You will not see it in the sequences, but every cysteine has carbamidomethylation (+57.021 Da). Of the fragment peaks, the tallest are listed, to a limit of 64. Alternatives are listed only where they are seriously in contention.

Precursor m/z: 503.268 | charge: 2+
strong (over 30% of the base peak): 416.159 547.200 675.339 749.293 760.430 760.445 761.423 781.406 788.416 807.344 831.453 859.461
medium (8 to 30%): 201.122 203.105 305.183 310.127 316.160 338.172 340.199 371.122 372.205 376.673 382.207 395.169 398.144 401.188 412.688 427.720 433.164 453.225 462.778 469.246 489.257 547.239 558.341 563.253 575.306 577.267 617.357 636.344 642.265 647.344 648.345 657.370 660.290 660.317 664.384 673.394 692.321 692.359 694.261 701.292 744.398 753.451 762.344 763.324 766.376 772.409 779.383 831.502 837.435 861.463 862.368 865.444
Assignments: 788.416 -> b6+; 859.461 -> b7+; 675.339 -> b5+; 760.430 -> a6+; 338.172 -> b5++; 489.257 -> b4+; 647.344 -> a5+; 401.188 -> b3-NH3+
Peptide matches:
  RFNAWLAQ	more likely than not, 80%
Neutral mass: 1004.521 Da

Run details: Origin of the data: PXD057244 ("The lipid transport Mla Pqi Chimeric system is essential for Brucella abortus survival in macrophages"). Sample from Brucella abortus. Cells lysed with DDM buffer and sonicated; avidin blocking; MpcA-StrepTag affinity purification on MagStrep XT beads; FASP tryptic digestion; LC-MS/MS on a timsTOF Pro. The proteins were cleaved with trypsin. Measurements were performed with timsTOF Pro as the instrument.